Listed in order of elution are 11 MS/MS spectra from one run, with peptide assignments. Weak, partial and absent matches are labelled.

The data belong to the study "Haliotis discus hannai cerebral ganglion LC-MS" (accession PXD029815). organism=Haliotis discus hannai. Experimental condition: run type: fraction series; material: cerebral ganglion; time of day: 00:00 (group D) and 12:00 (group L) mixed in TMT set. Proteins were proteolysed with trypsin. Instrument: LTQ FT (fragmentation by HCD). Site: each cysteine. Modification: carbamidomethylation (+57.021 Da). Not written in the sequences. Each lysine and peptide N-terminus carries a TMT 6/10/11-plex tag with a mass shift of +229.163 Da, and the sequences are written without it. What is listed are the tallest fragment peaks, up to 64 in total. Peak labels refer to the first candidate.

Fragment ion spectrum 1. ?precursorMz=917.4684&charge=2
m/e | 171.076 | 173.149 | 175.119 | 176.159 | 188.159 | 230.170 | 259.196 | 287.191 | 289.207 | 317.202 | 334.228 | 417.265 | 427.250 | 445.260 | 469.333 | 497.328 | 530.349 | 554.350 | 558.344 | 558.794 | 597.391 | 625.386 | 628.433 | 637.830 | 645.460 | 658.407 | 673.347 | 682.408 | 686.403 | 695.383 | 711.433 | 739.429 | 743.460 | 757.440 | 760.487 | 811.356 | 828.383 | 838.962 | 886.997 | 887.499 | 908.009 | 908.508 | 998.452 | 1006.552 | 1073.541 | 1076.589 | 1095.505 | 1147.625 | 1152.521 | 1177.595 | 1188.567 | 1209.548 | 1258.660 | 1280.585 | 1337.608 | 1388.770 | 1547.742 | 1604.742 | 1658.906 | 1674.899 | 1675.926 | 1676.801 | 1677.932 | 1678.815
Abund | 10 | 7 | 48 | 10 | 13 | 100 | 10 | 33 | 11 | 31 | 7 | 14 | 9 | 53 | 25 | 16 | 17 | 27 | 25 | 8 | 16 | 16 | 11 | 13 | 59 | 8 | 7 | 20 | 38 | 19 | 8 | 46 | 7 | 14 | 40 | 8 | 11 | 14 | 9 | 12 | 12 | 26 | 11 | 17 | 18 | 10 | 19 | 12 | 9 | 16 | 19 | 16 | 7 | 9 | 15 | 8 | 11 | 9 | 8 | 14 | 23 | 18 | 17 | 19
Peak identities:
* 175.119 = y1 +R
* 828.383 = y8
* 998.452 = y10 +P[Oxidation]G
* 1095.505 = y11 +P
* 1152.521 = y12 +G
* 1209.548 = y13 +G
* 1280.585 = y14 +A
* 1337.608 = y15 +G
* 1547.742 = y17 +PL
* 287.191 = b1 +G
* 497.328 = b3 +PL
* 554.350 = b4 +G
* 625.386 = b5 +A
* 682.408 = b6 +G
* 739.429 = b7 +G
* 1006.552 = b10 +PP[Oxidation]G
* 811.356 = y8-NH3
* 259.196 = a1
* 469.333 = a3
* 597.391 = a5
* 711.433 = a7
* 230.170 = tag ion
Suggested sequence: GPLGAGGPP[Oxidation]GP[Oxidation]P[Oxidation]GPSGER, probability 0.35; or GPLGAGGPP[Oxidation]GPP[Oxidation]GP[Oxidation]SGER, probability 0.35; or another sequence or form, probability 0.30
Same sequence; the site is what is uncertain.

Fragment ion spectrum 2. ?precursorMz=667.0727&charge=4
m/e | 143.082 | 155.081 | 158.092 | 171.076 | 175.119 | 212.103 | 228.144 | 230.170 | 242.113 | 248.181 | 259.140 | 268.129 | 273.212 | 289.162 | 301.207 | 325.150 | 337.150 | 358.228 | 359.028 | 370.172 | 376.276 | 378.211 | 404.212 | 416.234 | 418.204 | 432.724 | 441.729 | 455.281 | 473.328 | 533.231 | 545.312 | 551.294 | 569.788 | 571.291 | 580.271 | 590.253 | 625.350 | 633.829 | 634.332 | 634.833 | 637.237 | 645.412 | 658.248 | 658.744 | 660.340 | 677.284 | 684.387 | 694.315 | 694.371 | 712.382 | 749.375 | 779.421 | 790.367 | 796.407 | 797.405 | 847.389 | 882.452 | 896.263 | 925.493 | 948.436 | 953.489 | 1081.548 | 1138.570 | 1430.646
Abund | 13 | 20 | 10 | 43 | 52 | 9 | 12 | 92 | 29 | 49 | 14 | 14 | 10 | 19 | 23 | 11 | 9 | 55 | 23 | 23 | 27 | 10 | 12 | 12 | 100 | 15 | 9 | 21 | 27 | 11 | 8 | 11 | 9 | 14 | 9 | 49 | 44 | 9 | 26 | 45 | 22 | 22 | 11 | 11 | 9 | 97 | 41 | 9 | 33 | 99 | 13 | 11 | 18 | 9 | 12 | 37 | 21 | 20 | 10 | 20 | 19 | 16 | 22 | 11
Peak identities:
* 175.119 = y1 +R
* 418.204 = y4 +GGE
* 533.231 = y5 +D
* 590.253 = y6 +G
* 677.284 = y7 +S
* 790.367 = y8 +L
* 847.389 = y9 +G
* 948.436 = y10 +T
* 1430.646 = y16
* 301.207 = b1 +A
* 358.228 = b2 +G
* 455.281 = b3 +P
* 625.350 = b5 +P[Oxidation]G
* 712.382 = b6 +S
* 882.452 = b8 +P[Oxidation]G
* 953.489 = b9 +A
* 1081.548 = b10 +Q
* 1138.570 = b11 +G
* 158.092 = y1-NH3
* 694.371 = b6-H2O
* 273.212 = a1
* 684.387 = a6
* 925.493 = a9
* 143.082 = internal P[Oxidation]G-CO
* 155.081 = internal GP
* 171.076 = internal P[Oxidation]G
* 242.113 = internal P[Oxidation]GA
* 268.129 = internal GPP[Oxidation]
* 325.150 = internal GPP[Oxidation]G
* 370.172 = internal P[Oxidation]GAQ
* 230.170 = tag ion
Suggested sequence: AGPP[Oxidation]GSP[Oxidation]GAQGPP[Oxidation]GPSGATGLSGDGGER, probability 0.65; or another sequence or form, probability 0.35

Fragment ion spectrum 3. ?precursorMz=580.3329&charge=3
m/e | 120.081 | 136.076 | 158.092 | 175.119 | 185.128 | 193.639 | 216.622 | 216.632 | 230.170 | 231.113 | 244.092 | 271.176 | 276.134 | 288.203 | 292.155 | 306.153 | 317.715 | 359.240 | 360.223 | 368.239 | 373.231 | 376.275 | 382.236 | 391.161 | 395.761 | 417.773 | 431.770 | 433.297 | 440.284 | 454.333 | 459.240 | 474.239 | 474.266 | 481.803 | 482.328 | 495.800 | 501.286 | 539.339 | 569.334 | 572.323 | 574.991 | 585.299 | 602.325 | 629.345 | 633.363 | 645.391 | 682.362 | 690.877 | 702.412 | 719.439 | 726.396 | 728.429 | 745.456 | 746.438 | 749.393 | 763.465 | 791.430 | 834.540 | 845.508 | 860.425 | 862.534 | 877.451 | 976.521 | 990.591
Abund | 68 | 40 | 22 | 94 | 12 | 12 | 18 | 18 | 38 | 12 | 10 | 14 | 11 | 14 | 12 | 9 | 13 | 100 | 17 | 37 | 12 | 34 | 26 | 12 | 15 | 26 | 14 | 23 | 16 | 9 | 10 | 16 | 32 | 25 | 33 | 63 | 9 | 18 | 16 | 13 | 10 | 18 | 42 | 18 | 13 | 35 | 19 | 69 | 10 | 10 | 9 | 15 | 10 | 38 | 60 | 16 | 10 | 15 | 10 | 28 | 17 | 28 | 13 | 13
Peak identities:
* 175.119 = y1 +R
* 288.203 = y2 +L
* 359.240 = y3 +A
* 474.266 = y4 +D
* 602.325 = y5 +Q
* 749.393 = y6 +F
* 877.451 = y7 +Q
* 976.521 = y8 +V
* 193.639 = b1^2 +R
* 763.465 = b4 +LYT
* 382.236 = b4^2
* 862.534 = b5 +V
* 431.770 = b5^2
* 990.591 = b6 +Q
* 495.800 = b6^2
* 569.334 = b7^2 +F
* 633.363 = b8^2 +Q
* 690.877 = b9^2 +D
* 726.396 = b10^2 +A
* 158.092 = y1-NH3
* 271.176 = y2-NH3
* 585.299 = y5-NH3
* 860.425 = y7-NH3
* 482.328 = b2-NH3
* 645.391 = b3-NH3
* 745.456 = b4-H2O
* 746.438 = b4-NH3
* 373.231 = b4-H2O^2
* 845.508 = b5-NH3
* 682.362 = b9-NH3^2
* 834.540 = a5
* 185.128 = internal AL
* 244.092 = internal QD
* 276.134 = internal QF
* 391.161 = internal FQD
* 120.081 = immonium F
* 136.076 = immonium Y
* 230.170 = tag ion
Suggested sequence: RLYTVQFQDALR, probability 0.99
Chemical formula: C76[13C]4H128N21[15N]O21
Explained intensity: 72%
Specificity: one end was not made by the enzyme

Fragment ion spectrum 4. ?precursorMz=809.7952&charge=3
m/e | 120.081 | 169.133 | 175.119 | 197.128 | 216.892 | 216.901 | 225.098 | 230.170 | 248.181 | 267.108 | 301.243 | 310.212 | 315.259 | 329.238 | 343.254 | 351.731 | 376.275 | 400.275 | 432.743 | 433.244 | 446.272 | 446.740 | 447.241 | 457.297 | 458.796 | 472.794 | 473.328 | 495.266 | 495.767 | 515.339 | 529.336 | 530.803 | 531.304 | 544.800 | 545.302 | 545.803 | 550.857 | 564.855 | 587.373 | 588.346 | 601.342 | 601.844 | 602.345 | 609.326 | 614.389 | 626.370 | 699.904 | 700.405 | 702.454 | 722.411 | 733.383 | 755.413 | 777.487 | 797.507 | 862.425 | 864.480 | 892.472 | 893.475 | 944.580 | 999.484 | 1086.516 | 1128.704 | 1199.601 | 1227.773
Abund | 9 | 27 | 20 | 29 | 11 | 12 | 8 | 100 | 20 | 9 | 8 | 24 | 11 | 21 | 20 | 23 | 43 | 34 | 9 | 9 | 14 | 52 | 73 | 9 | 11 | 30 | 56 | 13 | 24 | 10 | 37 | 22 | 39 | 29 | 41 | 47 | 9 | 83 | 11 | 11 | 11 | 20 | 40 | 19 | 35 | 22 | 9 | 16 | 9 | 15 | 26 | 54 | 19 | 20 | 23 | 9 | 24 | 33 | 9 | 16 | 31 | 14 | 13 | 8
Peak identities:
* 175.119 = y1 +R
* 446.272 = y4 +ASL
* 733.383 = y7 +SAE
* 862.425 = y8 +E
* 999.484 = y9 +H
* 1086.516 = y10 +S
* 1199.601 = y11 +I
* 702.454 = b2 +KD
* 351.731 = b2^2
* 944.580 = b4 +LE
* 472.794 = b4^2
* 529.336 = b5^2 +L
* 1128.704 = b6 +A
* 564.855 = b6^2
* 1227.773 = b7 +V
* 614.389 = b7^2
* 230.170 = tag ion
Suggested sequence: KDLELAVISHESAEASLR selected as M+1, probability 0.99
Chemical formula: C100[13C]8H182N26[15N]2O34
Explained intensity: 32%

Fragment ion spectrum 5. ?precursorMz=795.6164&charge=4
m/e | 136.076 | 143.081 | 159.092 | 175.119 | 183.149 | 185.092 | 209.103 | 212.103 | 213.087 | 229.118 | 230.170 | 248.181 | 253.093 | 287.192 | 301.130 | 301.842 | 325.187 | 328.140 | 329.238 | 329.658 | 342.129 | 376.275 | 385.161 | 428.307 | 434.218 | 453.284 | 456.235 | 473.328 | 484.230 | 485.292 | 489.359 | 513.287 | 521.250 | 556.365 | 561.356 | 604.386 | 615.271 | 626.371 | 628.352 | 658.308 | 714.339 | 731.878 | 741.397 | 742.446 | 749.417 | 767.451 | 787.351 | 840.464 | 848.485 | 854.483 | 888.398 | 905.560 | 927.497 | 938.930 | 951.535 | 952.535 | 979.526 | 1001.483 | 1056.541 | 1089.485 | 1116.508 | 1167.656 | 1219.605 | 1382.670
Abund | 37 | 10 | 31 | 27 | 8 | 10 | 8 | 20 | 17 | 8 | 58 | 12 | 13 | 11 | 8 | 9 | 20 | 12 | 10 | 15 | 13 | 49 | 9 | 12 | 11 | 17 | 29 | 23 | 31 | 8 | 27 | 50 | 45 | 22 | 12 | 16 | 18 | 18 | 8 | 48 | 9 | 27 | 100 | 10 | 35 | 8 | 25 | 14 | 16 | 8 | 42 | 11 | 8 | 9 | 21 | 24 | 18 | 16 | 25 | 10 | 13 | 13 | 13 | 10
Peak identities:
* 175.119 = y1 +R
* 434.218 = y3 +MQ
* 521.250 = y4 +S
* 658.308 = y5 +H
* 329.658 = y5^2
* 787.351 = y6 +E
* 888.398 = y7 +T
* 1001.483 = y8 +I
* 1116.508 = y9 +D
* 287.192 = b1 +G
* 513.287 = b3 +PE
* 626.371 = b4 +I
* 741.397 = b5 +D
* 840.464 = b6 +V
* 927.497 = b7 +S
* 1056.541 = b8 +E
* 1219.605 = b9 +Y
* 1382.670 = b10 +Y
* 938.930 = b14^2
* 1089.485 = b16^2 +WD
* 485.292 = a3
* 229.118 = internal ID
* 253.093 = internal HD
* 301.130 = internal YH
* 136.076 = immonium Y
* 159.092 = immonium W
* 230.170 = tag ion
Suggested sequence: GPEIDVSEYYHDNQWDITEHSMQR selected as M+1, probability 0.99
Chemical formula: C135[13C]4H201N36[15N]O47S
Explained intensity: 52%

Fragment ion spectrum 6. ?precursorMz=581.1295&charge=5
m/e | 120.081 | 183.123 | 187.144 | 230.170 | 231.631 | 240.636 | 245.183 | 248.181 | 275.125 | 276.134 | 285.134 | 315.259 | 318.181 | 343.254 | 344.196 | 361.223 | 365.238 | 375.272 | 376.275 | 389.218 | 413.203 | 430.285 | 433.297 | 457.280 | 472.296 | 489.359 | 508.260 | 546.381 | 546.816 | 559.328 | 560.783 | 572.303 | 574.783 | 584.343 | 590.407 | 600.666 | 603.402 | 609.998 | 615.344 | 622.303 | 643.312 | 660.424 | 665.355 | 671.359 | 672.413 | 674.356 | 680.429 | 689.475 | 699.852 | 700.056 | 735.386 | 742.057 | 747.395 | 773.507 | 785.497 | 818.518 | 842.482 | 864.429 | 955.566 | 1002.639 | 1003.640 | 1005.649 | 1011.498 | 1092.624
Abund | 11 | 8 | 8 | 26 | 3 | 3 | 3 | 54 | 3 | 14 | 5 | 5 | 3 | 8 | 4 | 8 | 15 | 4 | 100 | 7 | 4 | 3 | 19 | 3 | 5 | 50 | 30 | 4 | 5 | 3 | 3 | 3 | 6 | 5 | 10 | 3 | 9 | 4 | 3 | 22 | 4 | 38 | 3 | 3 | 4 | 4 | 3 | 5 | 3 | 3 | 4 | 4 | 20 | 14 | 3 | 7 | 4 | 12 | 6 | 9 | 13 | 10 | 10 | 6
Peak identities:
* 508.260 = b2 +YD
* 622.303 = b3 +N
* 735.386 = b4 +L
* 864.429 = b5 +E
* 1011.498 = b6 +F
* 574.783 = b7^2 +H
* 643.312 = b8^2 +H
* 699.852 = b9^2 +L
* 365.238 = a1
* 120.081 = immonium F
* 230.170 = tag ion
Suggested sequence: YDNLEFHHLSIPSLDATLKAR selected as M+3, probability 0.65; or another sequence or form, probability 0.35

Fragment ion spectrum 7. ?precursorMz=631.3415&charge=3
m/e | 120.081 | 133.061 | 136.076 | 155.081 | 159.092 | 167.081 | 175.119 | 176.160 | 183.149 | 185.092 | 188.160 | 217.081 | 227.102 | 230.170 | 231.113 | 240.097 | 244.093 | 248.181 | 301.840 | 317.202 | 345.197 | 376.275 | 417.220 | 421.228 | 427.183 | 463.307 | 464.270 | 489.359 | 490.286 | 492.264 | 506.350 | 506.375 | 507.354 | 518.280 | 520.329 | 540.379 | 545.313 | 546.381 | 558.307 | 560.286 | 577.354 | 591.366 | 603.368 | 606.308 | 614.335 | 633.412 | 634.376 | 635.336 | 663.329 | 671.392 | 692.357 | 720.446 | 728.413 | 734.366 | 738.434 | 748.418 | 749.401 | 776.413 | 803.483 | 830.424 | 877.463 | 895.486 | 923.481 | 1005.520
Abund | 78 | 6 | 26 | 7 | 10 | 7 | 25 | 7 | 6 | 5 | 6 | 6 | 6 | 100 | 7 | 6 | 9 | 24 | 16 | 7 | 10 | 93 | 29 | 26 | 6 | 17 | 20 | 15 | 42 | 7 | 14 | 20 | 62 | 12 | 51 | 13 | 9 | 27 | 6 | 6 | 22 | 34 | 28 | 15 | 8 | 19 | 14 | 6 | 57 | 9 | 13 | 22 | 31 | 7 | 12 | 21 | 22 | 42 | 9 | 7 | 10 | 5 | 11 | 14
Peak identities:
* 376.275 = y1 +K
* 463.307 = y2 +S
* 520.329 = y3 +G
* 591.366 = y4 +A
* 738.434 = y5 +F
* 317.202 = b1 +S
* 464.270 = b2 +F
* 577.354 = b3 +L
* 634.376 = b4 +G
* 749.401 = b5 +D
* 877.463 = b6 +Q
* 1005.520 = b7 +Q
* 120.081 = immonium F
* 230.170 = tag ion
Suggested sequence: SFLGDQQFFAGSK selected as M+2, probability 0.80; or SFLGDQQ[Deamidated]FFAGSK selected as M+1, probability 0.10
Either deamidation, or the instrument picked a heavier isotope.

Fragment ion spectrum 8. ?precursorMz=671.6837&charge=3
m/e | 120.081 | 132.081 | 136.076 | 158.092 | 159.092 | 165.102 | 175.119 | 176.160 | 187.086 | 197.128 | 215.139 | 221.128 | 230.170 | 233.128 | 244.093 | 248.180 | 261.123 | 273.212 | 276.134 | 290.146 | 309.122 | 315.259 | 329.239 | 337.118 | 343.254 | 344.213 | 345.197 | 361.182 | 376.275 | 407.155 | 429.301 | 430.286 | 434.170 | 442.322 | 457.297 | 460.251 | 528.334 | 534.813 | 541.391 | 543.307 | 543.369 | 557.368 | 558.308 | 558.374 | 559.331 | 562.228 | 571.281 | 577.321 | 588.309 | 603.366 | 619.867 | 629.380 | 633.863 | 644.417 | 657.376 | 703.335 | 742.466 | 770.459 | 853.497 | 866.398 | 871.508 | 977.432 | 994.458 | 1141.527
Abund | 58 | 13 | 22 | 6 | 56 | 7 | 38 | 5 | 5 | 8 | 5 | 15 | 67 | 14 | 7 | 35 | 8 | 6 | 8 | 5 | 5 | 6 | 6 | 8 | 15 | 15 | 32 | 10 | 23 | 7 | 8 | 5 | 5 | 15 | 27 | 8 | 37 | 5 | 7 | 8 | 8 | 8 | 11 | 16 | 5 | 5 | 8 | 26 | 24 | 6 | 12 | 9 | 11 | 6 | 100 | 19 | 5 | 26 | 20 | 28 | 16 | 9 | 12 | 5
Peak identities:
* 175.119 = y1 +R
* 290.146 = y2 +D
* 361.182 = y3 +A
* 460.251 = y4 +V
* 588.309 = y5 +Q
* 703.335 = y6 +D
* 866.398 = y7 +Y
* 994.458 = y8 +Q
* 1141.527 = y9 +F
* 344.213 = b1 +N
* 457.297 = b2 +L
* 528.334 = b3 +A
* 657.376 = b4 +E
* 770.459 = b5 +I
* 871.508 = b6 +T
* 158.092 = y1-NH3
* 571.281 = y5-NH3
* 977.432 = y8-NH3
* 853.497 = b6-H2O
* 429.301 = a2
* 629.380 = a4
* 742.466 = a5
* 197.128 = internal IT-H2O
* 215.139 = internal IT
* 244.093 = internal DQ
* 276.134 = internal FQ
* 407.155 = internal QYD
* 120.081 = immonium F
* 136.076 = immonium Y
* 230.170 = tag ion
Suggested sequence: NLAEITFQYDQVADR selected as M+1, probability 0.99
Chemical formula: C86[13C]4H139N22[15N]O29
Explained intensity: 59%

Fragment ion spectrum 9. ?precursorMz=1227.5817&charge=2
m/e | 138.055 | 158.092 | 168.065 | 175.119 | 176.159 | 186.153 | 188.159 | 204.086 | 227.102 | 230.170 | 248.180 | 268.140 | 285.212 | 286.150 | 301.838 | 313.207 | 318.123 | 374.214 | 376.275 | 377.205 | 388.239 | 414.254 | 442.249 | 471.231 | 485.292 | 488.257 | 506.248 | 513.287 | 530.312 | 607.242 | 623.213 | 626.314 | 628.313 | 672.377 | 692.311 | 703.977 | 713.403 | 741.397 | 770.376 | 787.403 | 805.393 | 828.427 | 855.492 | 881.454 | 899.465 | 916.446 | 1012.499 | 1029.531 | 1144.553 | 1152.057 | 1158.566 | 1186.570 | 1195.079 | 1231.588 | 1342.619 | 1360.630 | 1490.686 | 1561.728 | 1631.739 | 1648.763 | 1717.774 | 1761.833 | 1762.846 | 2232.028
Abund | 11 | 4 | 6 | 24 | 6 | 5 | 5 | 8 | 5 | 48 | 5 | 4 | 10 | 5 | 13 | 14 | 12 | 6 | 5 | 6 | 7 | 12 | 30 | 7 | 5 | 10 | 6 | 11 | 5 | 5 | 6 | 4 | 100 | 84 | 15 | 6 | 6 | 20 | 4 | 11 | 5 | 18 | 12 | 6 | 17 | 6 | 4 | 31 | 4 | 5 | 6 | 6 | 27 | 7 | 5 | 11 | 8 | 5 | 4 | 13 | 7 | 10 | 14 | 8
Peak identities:
* 175.119 = y1 +R
* 374.214 = y3 +AQ
* 488.257 = y4 +N
* 672.377 = y6 +AI
* 787.403 = y7 +D
* 916.446 = y8 +E
* 1029.531 = y9 +L
* 1144.553 = y10 +D
* 1231.588 = y11 +S
* 1490.686 = y13 +MQ
* 1561.728 = y14 +A
* 1648.763 = y15 +S
* 1761.833 = y16 +I
* 377.205 = b1 +M[Oxidation]
* 506.248 = b2 +E
* 692.311 = b4 +AD
* 805.393 = b5 +I
* 158.092 = y1-NH3
* 286.150 = y2-NH3
* 471.231 = y4-NH3
* 770.376 = y7-NH3
* 1012.499 = y9-NH3
* 1342.619 = y12-NH3
* 1631.739 = y15-NH3
* 442.249 = b2-CH4SO
* 513.287 = b3-CH4SO
* 628.313 = b4-CH4SO
* 741.397 = b5-CH4SO
* 828.427 = b6-CH4SO
* 899.465 = b7-CH4SO
* 1158.566 = b9-CH4SO
* 1360.630 = b11-CH4SO
* 1717.774 = b14-CH4SO
* 1195.079 = precursor-CH4SO^2
* 230.170 = tag ion
* 1762.846 = y16 isotope
Suggested sequence: M[Oxidation]EADISAMQSDLEDAINAQR selected as M+1, probability 0.99
Chemical formula: C96[13C]4H166N27[15N]O39S2
Explained intensity: 75%

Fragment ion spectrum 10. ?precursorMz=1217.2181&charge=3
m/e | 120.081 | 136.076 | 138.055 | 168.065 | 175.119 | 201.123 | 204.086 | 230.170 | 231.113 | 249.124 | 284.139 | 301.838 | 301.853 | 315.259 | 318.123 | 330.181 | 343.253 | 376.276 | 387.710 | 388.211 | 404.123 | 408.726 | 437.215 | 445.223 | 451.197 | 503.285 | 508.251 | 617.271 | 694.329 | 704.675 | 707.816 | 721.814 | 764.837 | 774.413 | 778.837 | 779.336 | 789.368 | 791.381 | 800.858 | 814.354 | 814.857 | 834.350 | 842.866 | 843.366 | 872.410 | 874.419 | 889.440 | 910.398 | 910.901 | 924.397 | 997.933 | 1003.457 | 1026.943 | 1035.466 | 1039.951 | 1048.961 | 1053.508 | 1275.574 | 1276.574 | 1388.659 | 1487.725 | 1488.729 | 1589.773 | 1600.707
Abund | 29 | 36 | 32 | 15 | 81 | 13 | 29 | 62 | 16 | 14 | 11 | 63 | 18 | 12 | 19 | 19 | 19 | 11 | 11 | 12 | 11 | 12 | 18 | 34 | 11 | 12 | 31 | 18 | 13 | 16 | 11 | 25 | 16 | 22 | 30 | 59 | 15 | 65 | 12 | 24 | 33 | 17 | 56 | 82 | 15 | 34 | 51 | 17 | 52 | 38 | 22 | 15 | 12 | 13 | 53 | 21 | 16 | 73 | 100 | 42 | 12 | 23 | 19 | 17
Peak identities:
* 175.119 = y1 +R
* 437.215 = y3 +FD
* 508.251 = y4 +A
* 694.329 = y5 +W
* 791.381 = y6 +P
* 343.253 = b1 +I
* 503.285 = b2 +C
* 774.413 = b4 +RD
* 387.710 = b4^2
* 889.440 = b5 +D
* 445.223 = b5^2
* 721.814 = b9^2
* 778.837 = b10^2 +N
* 814.354 = b11^2 +A
* 842.866 = b12^2 +G
* 924.397 = b13^2 +Y
* 997.933 = b14^2 +F
* 874.419 = y7-CH4SO
* 1003.457 = y8-CH4SO
* 1275.574 = y12-CH4SO
* 1388.659 = y13-CH4SO
* 1487.725 = y14-CH4SO
* 872.410 = b5-NH3
* 834.350 = b12-NH3^2
* 1039.951 = b15-NH3^2
* 315.259 = a1
* 201.123 = internal TV
* 231.113 = internal FT-H2O
* 249.124 = internal FT
* 284.139 = internal PW
* 404.123 = internal CEN
* 617.271 = internal PWAFD
* 120.081 = immonium F
* 136.076 = immonium Y
* 230.170 = tag ion
* 388.211 = b4^2 isotope
* 779.336 = b10^2 isotope
* 814.857 = b11^2 isotope
* 843.366 = b12^2 isotope
* 1276.574 = y12-CH4SO isotope
* 1488.729 = y14-CH4SO isotope
Suggested sequence: ICRDDYTCENAGYFTVLGGSAEM[Oxidation]PWAFDR selected as M+3, probability 0.98
Chemical formula: C156[13C]4H233N40[15N]O51S3
Explained intensity: 74%

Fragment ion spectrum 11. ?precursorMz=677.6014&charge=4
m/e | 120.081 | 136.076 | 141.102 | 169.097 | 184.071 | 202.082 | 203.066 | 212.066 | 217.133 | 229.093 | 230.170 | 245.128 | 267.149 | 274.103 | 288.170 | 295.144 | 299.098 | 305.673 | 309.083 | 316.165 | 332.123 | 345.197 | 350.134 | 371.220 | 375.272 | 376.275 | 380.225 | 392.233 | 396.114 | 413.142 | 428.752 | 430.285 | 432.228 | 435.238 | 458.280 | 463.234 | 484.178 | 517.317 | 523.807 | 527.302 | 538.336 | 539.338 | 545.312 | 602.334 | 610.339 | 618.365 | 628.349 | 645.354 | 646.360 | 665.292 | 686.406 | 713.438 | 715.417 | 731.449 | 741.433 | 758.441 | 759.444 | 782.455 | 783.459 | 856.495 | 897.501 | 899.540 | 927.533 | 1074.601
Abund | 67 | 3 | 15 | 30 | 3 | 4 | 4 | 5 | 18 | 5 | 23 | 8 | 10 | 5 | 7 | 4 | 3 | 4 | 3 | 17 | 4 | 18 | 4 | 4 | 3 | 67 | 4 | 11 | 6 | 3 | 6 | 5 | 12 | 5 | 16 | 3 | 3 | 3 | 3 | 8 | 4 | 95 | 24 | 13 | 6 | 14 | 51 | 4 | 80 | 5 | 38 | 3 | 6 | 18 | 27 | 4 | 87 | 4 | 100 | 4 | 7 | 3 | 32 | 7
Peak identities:
* 376.275 = y1 +K
* 539.338 = y2 +Y
* 686.406 = y3 +F
* 783.459 = y4 +P
* 392.233 = y4^2
* 897.501 = y5 +N
* 345.197 = b1 +D
* 458.280 = b2 +L
* 545.312 = b3 +S
* 646.360 = b4 +T
* 759.444 = b5 +L
* 856.495 = b6 +P
* 927.533 = b7 +A
* 1074.601 = b8 +F
* 527.302 = b3-H2O
* 628.349 = b4-H2O
* 741.433 = b5-H2O
* 430.285 = a2
* 517.317 = a3
* 618.365 = a4
* 731.449 = a5
* 899.540 = a7
* 141.102 = internal PA-CO
* 169.097 = internal PA
* 184.071 = internal SN-H2O
* 202.082 = internal SN
* 203.066 = internal SD
* 217.133 = internal PF-CO
* 229.093 = internal NN
* 245.128 = internal PF
* 267.149 = internal FF-CO
* 274.103 = internal SDA
* 295.144 = internal FF
* 316.165 = internal PAF
* 332.123 = internal FSD-H2O
* 350.134 = internal FSD
* 463.234 = internal PAFF
* 665.292 = internal PAFFSD
* 120.081 = immonium F
* 136.076 = immonium Y
* 230.170 = tag ion
Suggested sequence: DLSTLPAFFSDASNNNPFYK selected as M+1, probability 0.95
Chemical formula: C119[13C]8H186N26[15N]2O37
Explained intensity: 89%